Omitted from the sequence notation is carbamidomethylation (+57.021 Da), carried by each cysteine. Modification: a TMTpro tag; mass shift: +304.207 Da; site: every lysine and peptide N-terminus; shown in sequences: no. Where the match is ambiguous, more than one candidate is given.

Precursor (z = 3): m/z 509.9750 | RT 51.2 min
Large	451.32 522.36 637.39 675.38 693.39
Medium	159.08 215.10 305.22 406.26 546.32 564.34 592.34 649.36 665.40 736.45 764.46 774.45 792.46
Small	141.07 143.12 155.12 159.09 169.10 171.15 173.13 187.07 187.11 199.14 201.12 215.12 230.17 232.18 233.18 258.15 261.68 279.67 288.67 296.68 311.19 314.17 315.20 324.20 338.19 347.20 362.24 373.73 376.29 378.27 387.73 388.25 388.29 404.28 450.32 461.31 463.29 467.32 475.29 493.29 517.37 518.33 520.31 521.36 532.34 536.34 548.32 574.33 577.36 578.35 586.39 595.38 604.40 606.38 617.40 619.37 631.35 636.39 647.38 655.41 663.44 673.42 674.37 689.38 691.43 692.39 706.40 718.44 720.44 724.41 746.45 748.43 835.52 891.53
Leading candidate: TWTVVDAK
Reliability: 99%
Modifications: only the fixed ones
Formula: C58[13C]14H116N12[15N]4O19
Theoretical neutral mass: 1526.8954 Da
Bond coverage: 7 of 7
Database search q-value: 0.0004
Organism: Homo sapiens
Stretches of unproven order: none
Peaks accounted for:
| m/z | ion |
|---|---|
| 693.39 | b3 |
| 675.38 | b3-H2O |
| 637.39 | y3 |
| 522.36 | y2 |
| 451.32 | y1 |
| 792.46 | b4 |
| 592.34 | b2 |
| 406.26 | b1 |
| 736.45 | y4 |
| 774.45 | b4-H2O |
| 215.10 | internal VD |
| 305.22 | whole tag |
| 764.46 | a4 |
| 665.40 | a3 |
| 159.08 | internal DA-CO |
| 171.15 | internal VV-CO |
| 619.37 | y3-H2O |
| 187.11 | internal VD-CO |
| 173.13 | internal TV-CO |
| 574.33 | b2-H2O |
| 159.09 | Imm-W |
| 199.14 | internal VV |
| 187.07 | internal DA |
| 718.44 | y4-H2O |
| 201.12 | internal TV |
| 314.17 | internal VVD |
| 378.27 | a1 |
| 835.52 | y5 |
| 261.68 | y2++ |
| 891.53 | b5 |

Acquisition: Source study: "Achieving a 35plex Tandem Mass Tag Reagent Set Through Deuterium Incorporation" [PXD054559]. Sample source (organism): Homo sapiens. Sample details: material: cells. Proteins were cut into peptides with trypsin. Note that fragmentation was by HCD.